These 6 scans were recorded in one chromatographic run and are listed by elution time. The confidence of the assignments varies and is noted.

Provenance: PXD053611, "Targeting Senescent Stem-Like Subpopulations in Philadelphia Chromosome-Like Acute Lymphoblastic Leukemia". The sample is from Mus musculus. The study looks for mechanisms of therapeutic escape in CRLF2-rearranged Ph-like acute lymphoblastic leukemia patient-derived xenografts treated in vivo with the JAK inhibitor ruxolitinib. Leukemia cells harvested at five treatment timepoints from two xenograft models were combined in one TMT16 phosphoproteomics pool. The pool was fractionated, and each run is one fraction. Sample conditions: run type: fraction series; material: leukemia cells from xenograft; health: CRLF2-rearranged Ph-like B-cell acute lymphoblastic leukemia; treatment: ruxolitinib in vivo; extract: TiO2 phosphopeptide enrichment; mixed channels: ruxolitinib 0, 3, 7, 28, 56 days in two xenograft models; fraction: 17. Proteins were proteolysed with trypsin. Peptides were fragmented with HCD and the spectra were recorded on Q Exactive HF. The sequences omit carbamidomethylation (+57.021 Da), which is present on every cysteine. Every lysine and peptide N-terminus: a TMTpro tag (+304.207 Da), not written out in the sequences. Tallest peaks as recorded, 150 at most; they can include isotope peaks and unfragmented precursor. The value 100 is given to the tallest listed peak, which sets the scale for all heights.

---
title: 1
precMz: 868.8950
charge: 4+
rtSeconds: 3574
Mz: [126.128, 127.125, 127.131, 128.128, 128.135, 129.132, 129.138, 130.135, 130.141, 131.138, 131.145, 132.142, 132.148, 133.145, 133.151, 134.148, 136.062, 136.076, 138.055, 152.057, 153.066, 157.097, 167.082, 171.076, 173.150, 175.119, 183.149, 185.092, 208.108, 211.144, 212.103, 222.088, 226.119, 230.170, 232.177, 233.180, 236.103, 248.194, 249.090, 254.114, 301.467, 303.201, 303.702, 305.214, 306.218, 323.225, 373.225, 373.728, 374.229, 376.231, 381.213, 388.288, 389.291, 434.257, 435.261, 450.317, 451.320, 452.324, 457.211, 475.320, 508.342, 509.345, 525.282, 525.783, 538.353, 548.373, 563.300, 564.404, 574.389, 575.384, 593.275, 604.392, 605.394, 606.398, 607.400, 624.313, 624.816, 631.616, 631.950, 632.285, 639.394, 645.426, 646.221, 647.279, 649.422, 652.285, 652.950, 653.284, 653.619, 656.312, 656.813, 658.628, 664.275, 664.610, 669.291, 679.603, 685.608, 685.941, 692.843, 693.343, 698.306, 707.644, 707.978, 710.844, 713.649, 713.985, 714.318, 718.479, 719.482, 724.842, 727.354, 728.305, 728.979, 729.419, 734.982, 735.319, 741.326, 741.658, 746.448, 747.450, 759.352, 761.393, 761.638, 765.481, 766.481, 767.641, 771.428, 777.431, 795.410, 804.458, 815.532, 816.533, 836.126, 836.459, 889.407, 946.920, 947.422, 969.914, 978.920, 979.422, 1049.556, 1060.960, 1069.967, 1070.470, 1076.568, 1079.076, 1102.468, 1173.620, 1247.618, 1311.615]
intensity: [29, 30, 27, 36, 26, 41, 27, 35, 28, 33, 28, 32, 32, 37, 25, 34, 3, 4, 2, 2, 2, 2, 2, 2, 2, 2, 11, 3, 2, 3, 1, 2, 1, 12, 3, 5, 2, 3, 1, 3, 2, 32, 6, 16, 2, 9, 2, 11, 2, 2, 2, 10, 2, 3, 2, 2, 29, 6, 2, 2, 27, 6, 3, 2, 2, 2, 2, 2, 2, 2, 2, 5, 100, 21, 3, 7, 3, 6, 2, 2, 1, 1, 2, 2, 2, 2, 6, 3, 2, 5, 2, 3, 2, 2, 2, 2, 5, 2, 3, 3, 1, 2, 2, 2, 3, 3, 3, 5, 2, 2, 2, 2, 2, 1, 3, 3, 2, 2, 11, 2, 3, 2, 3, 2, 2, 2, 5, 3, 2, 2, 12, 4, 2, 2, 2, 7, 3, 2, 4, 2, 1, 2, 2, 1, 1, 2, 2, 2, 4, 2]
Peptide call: GRLDSSEMDHSEN[+0.9840]EDY[+79.9663]TMSSPLPGK as its M+1 isotope (fair); or GRLDSSEMDHSENEDYTMSS[+79.9663]PLPGK as its M+2 isotope (speculative)
Protein: Sister chromatid cohesion protein PDS5 homolog B (Pds5b, Q4VA53)
Organism: Mus musculus
Annotated peaks for the first candidate: y1 451.320, y2 508.342, y3 605.394, y3++ 303.201, y4 718.479, y5 815.532, b4 746.448, b4++ 373.728, b7 1049.556, b7++ 525.282, b14++ 946.920, b14+++ 631.616, b4-NH3 729.419, internal-SP-CO 157.097, internal-SP-H2O 167.082, internal-PL-CO 183.149, internal-SP 185.092, internal-PL 211.144, Y immonium 136.076, intact tag 305.214, tag reporter 126.128, tag reporter 127.125, tag reporter 127.131, tag reporter 128.128, tag reporter 128.135, tag reporter 129.132, tag reporter 129.138, tag reporter 130.135, tag reporter 130.141, tag reporter 131.138, tag reporter 131.145, tag reporter 132.142, tag reporter 132.148, tag reporter 133.145, tag reporter 133.151, tag reporter 134.148, y3++ isotope 303.702, intact tag isotope 306.218, b4++ isotope 374.229, y1 isotope 452.324, y2 isotope 509.345, b7++ isotope 525.783, y3 isotope 606.398, y3 2nd isotope 607.400, b14+++ isotope 631.950, b14+++ 2nd isotope 632.285, y4 isotope 719.482, b4 isotope 747.450, y5 isotope 816.533, b14++ isotope 947.422

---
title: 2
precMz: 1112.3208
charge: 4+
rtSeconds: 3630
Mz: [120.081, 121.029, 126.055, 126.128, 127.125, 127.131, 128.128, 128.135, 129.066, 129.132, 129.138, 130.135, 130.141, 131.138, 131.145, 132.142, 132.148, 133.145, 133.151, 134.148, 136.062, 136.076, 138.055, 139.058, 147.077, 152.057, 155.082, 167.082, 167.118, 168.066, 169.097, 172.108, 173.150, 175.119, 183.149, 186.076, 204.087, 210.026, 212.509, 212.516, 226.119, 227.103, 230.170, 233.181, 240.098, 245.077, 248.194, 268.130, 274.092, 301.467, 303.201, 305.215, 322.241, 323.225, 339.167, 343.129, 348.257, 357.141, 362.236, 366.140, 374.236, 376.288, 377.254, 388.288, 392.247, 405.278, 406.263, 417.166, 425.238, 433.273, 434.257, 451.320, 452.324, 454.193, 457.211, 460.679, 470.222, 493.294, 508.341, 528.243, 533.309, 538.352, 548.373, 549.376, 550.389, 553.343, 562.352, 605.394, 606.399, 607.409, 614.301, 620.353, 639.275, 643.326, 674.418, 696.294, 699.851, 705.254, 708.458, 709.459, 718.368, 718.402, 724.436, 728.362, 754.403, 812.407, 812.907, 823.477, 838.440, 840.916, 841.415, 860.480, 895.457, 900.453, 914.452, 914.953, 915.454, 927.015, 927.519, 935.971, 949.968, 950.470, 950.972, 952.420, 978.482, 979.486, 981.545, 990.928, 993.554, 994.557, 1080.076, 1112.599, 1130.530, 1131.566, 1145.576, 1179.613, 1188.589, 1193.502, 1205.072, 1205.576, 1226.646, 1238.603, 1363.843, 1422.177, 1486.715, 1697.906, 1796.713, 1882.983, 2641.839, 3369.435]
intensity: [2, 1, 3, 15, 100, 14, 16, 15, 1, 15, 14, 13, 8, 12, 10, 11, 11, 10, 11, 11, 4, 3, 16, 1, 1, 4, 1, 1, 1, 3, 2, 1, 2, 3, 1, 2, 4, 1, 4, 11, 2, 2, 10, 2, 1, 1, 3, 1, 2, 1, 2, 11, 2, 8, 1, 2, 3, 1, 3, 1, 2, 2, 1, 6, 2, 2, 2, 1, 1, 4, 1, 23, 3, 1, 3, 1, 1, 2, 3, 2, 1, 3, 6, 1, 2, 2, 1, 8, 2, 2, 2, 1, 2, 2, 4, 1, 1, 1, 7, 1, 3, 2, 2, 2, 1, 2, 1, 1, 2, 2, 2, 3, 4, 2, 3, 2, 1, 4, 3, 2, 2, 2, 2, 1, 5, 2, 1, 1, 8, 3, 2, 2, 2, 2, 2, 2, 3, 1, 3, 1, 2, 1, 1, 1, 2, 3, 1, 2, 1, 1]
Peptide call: GAP[+15.9949]GDRGEAGPP[+15.9949]GPAGFAGPP[+15.9949]GADGQP[+15.9949]GAKGEP[+15.9949]GDTGVK (fair)
Annotated peaks: y1 451.320, y2 550.389, y3 607.409, y4 708.458, y5 823.477, y7 993.554, y9 1179.613, y13++ 927.015, b1 362.236, b2 433.273, b5 718.368, b9 1131.566, b10 1188.589, b11++ 643.326, b12++ 699.851, b13++ 728.362, b15++ 812.407, b16++ 840.916, b17++ 914.452, b18++ 949.968, b19++ 978.482, b24++ 1205.072, a2 405.278, internal-AGP 226.119, internal-GPP[+15.9949] 268.130, internal-AGPP[+15.9949] 339.167, internal-AP[+15.9949]GD 357.141, internal-PP[+15.9949]GAD 454.193, internal-P[+15.9949]GAK 674.418, internal-P[+15.9949]GAKGE 860.480, F immonium 120.081, intact tag 305.215, tag reporter 126.128, tag reporter 127.125, tag reporter 127.131, tag reporter 128.128, tag reporter 128.135, tag reporter 129.132, tag reporter 129.138, tag reporter 130.135, tag reporter 130.141, tag reporter 131.138, tag reporter 131.145, tag reporter 132.142, tag reporter 132.148, tag reporter 133.145, tag reporter 133.151, tag reporter 134.148, y1 isotope 452.324, y4 isotope 709.459, b15++ isotope 812.907, b16++ isotope 841.415, b17++ isotope 914.953, b17++ 2nd isotope 915.454, y13++ isotope 927.519, b18++ isotope 950.470, b18++ 2nd isotope 950.972, y7 isotope 994.557, b24++ isotope 1205.576

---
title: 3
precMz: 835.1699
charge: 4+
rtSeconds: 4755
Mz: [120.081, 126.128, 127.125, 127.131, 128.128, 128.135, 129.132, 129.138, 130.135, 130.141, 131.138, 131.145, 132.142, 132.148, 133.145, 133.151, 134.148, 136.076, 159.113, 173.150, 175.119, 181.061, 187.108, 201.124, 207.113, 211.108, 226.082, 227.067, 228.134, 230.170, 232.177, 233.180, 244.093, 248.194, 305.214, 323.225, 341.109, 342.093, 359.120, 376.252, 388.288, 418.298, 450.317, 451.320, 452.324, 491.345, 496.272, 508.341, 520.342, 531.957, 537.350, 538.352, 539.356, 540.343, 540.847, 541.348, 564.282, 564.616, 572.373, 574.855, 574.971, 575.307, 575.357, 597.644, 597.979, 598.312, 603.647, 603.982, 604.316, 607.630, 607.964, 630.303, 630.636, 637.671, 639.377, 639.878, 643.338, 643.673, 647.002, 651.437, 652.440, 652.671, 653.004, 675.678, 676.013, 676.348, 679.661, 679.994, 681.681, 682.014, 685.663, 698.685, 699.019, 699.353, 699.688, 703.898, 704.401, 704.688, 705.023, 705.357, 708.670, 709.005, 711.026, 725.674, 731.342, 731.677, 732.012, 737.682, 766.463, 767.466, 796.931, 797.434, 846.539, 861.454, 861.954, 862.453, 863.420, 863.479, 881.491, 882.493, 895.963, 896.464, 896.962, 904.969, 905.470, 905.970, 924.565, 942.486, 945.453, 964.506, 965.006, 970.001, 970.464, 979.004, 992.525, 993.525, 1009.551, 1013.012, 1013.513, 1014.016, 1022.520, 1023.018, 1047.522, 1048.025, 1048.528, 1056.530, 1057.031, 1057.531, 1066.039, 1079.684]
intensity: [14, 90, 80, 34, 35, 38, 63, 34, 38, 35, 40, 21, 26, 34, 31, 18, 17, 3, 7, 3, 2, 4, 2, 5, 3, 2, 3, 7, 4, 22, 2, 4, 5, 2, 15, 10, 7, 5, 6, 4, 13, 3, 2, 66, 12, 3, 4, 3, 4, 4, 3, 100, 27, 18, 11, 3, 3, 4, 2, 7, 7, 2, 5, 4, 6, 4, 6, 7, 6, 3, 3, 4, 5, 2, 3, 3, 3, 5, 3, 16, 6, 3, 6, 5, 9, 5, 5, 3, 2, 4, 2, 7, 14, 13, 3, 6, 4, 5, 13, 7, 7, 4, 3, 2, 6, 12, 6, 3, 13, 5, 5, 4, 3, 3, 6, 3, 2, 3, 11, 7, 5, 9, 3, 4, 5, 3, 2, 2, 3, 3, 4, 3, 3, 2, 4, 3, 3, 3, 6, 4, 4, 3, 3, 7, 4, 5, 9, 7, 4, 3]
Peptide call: ARKDS[+79.9663]EEGEESFSSVQDDLSK as its M+2 isotope (firm)
Modified residues: phosphorylation on S5
Protein: Replication factor C subunit 1 (Rfc1, P35601)
Organism: Mus musculus
Annotated peaks: y1 451.320, y2 538.352, y3 651.437, y4 766.463, y5 881.491, y6 1009.551, b1 376.252, b4 1079.684, b4++ 540.343, b9+++ 564.282, y2-H2O 520.342, y5-H2O 863.479, y6-NH3 992.525, y6-H2O++ 496.272, b5-H3PO4++ 574.855, b6-H3PO4++ 639.377, b7-H3PO4++ 703.898, b9-H3PO4++ 796.931, b10-H3PO4++ 861.454, b11-H3PO4++ 904.969, internal-SV-CO 159.113, internal-SV 187.108, internal-LS 201.124, internal-VQ 228.134, internal-QD 244.093, internal-QDD 359.120, F immonium 120.081, intact tag 305.214, tag reporter 126.128, tag reporter 127.125, tag reporter 127.131, tag reporter 128.128, tag reporter 128.135, tag reporter 129.132, tag reporter 129.138, tag reporter 130.135, tag reporter 130.141, tag reporter 131.138, tag reporter 131.145, tag reporter 132.142, tag reporter 132.148, tag reporter 133.145, tag reporter 133.151, tag reporter 134.148, y1 isotope 452.324, y2 isotope 539.356, b4++ isotope 540.847, b4++ 2nd isotope 541.348, b9+++ isotope 564.616, b5-H3PO4++ isotope 575.357, b6-H3PO4++ isotope 639.878, y3 isotope 652.440, b7-H3PO4++ isotope 704.401, y4 isotope 767.466, b9-H3PO4++ isotope 797.434, b10-H3PO4++ isotope 861.954, b10-H3PO4++ 2nd isotope 862.453, y5 isotope 882.493, b11-H3PO4++ isotope 905.470, b11-H3PO4++ 2nd isotope 905.970, y6-NH3 isotope 993.525

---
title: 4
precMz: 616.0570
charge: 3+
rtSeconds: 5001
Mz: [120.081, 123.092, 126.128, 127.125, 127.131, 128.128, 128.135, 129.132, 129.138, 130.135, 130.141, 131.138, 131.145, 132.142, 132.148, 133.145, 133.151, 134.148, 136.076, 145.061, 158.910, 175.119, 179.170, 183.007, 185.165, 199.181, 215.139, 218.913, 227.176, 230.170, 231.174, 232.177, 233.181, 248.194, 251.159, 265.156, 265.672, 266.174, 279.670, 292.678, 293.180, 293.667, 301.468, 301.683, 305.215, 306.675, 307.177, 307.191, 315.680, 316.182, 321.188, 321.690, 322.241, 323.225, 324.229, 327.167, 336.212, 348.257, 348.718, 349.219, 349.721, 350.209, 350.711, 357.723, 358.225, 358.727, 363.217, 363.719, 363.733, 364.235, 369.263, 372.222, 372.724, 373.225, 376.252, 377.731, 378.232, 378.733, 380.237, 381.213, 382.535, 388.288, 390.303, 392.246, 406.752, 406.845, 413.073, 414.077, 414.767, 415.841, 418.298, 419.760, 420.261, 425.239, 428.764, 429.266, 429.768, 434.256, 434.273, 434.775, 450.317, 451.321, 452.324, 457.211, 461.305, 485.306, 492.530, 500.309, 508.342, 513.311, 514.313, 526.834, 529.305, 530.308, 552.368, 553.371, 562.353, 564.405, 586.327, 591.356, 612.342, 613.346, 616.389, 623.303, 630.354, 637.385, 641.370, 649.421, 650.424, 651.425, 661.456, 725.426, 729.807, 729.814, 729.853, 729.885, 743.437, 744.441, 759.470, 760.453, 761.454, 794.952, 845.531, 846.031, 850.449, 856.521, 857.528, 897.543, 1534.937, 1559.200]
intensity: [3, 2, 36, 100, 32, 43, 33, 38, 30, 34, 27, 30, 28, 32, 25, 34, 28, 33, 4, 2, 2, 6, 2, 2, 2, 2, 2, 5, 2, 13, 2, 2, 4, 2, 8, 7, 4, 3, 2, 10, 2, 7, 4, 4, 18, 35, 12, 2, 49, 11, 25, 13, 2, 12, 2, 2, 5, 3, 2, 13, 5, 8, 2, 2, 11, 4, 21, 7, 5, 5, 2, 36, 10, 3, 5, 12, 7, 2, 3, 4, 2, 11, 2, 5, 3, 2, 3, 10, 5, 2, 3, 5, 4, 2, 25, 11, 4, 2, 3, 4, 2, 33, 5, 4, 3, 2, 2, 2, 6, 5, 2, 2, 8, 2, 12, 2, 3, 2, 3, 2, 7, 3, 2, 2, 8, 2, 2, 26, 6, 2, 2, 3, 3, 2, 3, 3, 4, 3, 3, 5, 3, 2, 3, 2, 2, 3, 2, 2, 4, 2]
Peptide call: SHTILLVQPTK as its M+1 isotope (firm)
Modified residues: only the fixed ones
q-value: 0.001
Protein: Enhancer of rudimentary homolog (Erh, P84089)
Organism: Mus musculus
Annotated peaks: y1 451.321, y2 552.368, y3 649.421, b1 392.246, b2 529.305, b2++ 265.156, b3 630.354, b3++ 315.680, b4 743.437, b4++ 372.222, b5 856.521, b5++ 428.764, b6++ 485.306, y4-H2O 759.470, y4-NH3 760.453, y4-H2O++ 380.237, b3-H2O 612.342, b3-H2O++ 306.675, b4-H2O 725.426, b4-H2O++ 363.217, b5-H2O++ 419.760, internal-IL-CO 199.181, internal-TI 215.139, internal-IL 227.176, internal-QPT 327.167, intact tag 305.215, tag reporter 126.128, tag reporter 127.125, tag reporter 127.131, tag reporter 128.128, tag reporter 128.135, tag reporter 129.132, tag reporter 129.138, tag reporter 130.135, tag reporter 130.141, tag reporter 131.138, tag reporter 131.145, tag reporter 132.142, tag reporter 132.148, tag reporter 133.145, tag reporter 133.151, tag reporter 134.148, b3-H2O++ isotope 307.177, b3++ isotope 316.182, b4-H2O++ isotope 363.719, b4++ isotope 372.724, b4++ 2nd isotope 373.225, b5-H2O++ isotope 420.261, b5++ isotope 429.266, b5++ 2nd isotope 429.768, y1 isotope 452.324, b2 isotope 530.308, y2 isotope 553.371, b3-H2O isotope 613.346, y3 isotope 650.424, y3 2nd isotope 651.425, b4 isotope 744.441, y4-NH3 isotope 761.454, b5 isotope 857.528

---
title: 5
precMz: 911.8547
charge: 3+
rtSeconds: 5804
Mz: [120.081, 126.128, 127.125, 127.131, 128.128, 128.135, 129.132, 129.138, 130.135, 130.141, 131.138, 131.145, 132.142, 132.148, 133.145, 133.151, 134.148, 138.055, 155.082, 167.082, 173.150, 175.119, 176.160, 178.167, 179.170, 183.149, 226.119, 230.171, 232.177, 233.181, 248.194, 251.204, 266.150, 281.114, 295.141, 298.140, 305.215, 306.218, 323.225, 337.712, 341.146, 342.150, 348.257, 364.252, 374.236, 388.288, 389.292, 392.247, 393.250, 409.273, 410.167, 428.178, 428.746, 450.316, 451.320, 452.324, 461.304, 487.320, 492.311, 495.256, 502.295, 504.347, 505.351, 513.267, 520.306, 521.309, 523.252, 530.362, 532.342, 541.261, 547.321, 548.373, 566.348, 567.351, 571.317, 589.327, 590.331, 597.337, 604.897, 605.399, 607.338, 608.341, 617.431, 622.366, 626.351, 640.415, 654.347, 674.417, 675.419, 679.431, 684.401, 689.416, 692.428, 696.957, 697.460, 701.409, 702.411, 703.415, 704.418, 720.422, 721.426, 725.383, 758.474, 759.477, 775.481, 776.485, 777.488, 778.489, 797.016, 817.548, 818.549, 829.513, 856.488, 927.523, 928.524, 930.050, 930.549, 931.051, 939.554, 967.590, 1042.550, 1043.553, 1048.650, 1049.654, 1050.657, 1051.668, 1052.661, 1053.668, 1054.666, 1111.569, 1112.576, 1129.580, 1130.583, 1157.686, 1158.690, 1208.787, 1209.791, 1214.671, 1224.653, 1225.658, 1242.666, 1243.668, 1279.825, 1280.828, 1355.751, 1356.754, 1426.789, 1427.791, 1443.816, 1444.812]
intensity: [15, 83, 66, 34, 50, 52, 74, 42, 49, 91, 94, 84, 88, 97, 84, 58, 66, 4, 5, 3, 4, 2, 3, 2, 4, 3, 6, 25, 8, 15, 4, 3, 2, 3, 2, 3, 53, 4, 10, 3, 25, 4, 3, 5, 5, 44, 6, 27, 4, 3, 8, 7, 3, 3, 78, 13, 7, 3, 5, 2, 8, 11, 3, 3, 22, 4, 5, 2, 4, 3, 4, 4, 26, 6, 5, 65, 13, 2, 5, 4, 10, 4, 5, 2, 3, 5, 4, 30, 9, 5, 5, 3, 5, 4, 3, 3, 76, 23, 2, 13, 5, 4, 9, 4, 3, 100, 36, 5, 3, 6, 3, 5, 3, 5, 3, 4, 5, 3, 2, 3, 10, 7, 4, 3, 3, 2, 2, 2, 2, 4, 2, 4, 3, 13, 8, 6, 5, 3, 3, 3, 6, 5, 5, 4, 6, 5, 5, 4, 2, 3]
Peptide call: SQSLPGADS[+79.9663]LLAKPIDK as its M+1 isotope (tentative); or SQS[+79.9663]LPGADSLLAKPIDK as its M+1 isotope (tentative)
Protein: Transformation/transcription domain-associated protein (Trrap, Q80YV3)
Organism: Mus musculus
Annotated peaks for the first candidate: y1 451.320, y2 566.348, y3 679.431, y4 776.485, y5 1208.787, y5++ 604.897, y6 1279.825, y6++ 640.415, y7++ 696.957, b1 392.247, b2 520.306, b3 607.338, b4 720.422, y4-H2O 758.474, b2-H2O 502.295, b3-H2O 589.327, b4-H2O 702.411, b6-H2O 856.488, b7-H2O 927.523, b8-H2O 1042.550, b9-H3PO4 1129.580, b10-H3PO4 1242.666, b11-H3PO4 1355.751, b12-H3PO4 1426.789, b13-H3PO4++ 930.050, a1 364.252, a2 492.311, a4 692.428, internal-PG 155.082, internal-PGA 226.119, internal-PGAD 341.146, internal-AK 504.347, internal-KP 530.362, internal-LAK 617.431, intact tag 305.215, tag reporter 126.128, tag reporter 127.125, tag reporter 127.131, tag reporter 128.128, tag reporter 128.135, tag reporter 129.132, tag reporter 129.138, tag reporter 130.135, tag reporter 130.141, tag reporter 131.138, tag reporter 131.145, tag reporter 132.142, tag reporter 132.148, tag reporter 133.145, tag reporter 133.151, tag reporter 134.148, intact tag isotope 306.218, internal-PGAD isotope 342.150, b1 isotope 393.250, y1 isotope 452.324, internal-AK isotope 505.351, b2 isotope 521.309, y2 isotope 567.351, b3-H2O isotope 590.331, y5++ isotope 605.399, b3 isotope 608.341, y7++ isotope 697.460, b4-H2O isotope 703.415, b4-H2O 2nd isotope 704.418, b4 isotope 721.426, y4-H2O isotope 759.477, y4 isotope 777.488, y4 2nd isotope 778.489, b7-H2O isotope 928.524, b13-H3PO4++ isotope 930.549, b13-H3PO4++ 2nd isotope 931.051, b8-H2O isotope 1043.553, b9-H3PO4 isotope 1130.583, y5 isotope 1209.791, b10-H3PO4 isotope 1243.668, y6 isotope 1280.828, b11-H3PO4 isotope 1356.754, b12-H3PO4 isotope 1427.791

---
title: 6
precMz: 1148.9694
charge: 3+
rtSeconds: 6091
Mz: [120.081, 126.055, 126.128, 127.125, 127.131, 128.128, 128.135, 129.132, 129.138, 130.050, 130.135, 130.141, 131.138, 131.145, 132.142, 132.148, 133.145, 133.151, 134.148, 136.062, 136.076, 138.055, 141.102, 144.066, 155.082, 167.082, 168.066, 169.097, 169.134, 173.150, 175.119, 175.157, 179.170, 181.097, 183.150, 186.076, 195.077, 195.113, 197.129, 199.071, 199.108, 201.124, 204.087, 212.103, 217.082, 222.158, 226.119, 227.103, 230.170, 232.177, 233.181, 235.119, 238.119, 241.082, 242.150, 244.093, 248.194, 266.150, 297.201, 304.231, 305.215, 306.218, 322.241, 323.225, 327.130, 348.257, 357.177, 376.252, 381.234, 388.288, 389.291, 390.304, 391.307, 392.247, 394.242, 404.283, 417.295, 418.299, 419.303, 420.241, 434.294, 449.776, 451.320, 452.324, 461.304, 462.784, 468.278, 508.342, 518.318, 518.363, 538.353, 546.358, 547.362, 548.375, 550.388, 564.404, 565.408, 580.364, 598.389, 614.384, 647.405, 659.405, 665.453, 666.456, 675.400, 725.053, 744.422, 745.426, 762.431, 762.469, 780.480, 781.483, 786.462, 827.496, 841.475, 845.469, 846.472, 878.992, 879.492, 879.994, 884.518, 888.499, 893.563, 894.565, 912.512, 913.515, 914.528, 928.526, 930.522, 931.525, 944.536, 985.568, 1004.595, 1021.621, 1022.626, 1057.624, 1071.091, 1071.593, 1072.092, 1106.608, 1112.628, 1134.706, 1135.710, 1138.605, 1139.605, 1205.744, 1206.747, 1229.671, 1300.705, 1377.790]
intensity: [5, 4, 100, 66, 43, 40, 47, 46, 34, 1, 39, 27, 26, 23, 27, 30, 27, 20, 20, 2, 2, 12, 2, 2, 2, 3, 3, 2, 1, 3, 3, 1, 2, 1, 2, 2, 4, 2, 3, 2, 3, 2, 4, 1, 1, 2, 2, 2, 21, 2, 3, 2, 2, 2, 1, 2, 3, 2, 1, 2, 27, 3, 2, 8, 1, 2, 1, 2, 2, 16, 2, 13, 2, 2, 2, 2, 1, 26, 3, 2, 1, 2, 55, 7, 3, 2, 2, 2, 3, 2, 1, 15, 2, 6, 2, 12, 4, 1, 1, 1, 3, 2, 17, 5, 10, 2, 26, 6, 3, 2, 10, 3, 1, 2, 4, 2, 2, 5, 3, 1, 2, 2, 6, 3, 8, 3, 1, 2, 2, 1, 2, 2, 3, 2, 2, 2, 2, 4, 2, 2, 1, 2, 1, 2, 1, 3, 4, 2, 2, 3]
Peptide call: LQES[+79.9663]PAPEKGEVLGDALQLDTLK as its M+1 isotope (firm)
Modified residues: phosphorylation on S4
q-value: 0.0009
Protein: Nuclear mitotic apparatus protein 1 (Numa1, E9Q7G0)
Organism: Mus musculus
Annotated peaks: y1 451.320, y2 564.404, y3 665.453, y4 780.480, y5 893.563, y6 1021.621, y7 1134.706, y8 1205.744, y10 1377.790, b1 418.299, b2 546.358, b3 675.400, y1-NH3 434.294, y4-H2O 762.469, y6-NH3 1004.595, b4-H3PO4 744.422, b5-H3PO4 841.475, b6-H3PO4 912.512, b8-H3PO4 1138.605, b11-H3PO4++ 878.992, b12-H3PO4++ 928.526, b15-H3PO4++ 1071.091, b16-H3PO4++ 1106.608, a1 390.304, a2 518.363, a3 647.405, internal-PA-CO 141.102, internal-PA 169.097, internal-DT-H2O 199.071, internal-PE-CO 199.108, internal-DT 217.082, internal-PE 227.103, internal-LQ 242.150, internal-GDA 244.093, internal-PAP 266.150, internal-QLD 357.177, internal-PEK 659.405, internal-PAPEK 827.496, internal-PEKGE 845.469, internal-PAPEKG 884.518, internal-PEKGEV 944.536, intact tag 305.215, tag reporter 126.128, tag reporter 127.125, tag reporter 127.131, tag reporter 128.128, tag reporter 128.135, tag reporter 129.132, tag reporter 129.138, tag reporter 130.135, tag reporter 130.141, tag reporter 131.138, tag reporter 131.145, tag reporter 132.142, tag reporter 132.148, tag reporter 133.145, tag reporter 133.151, tag reporter 134.148, intact tag isotope 306.218, a1 isotope 391.307, b1 isotope 419.303, y1 isotope 452.324, b2 isotope 547.362, y2 isotope 565.408, y3 isotope 666.456, b4-H3PO4 isotope 745.426, y4 isotope 781.483, internal-PEKGE isotope 846.472, b11-H3PO4++ isotope 879.492, b11-H3PO4++ 2nd isotope 879.994, y5 isotope 894.565, b6-H3PO4 isotope 913.515, y6 isotope 1022.626, b15-H3PO4++ isotope 1071.593, b15-H3PO4++ 2nd isotope 1072.092, y7 isotope 1135.710, b8-H3PO4 isotope 1139.605, y8 isotope 1206.747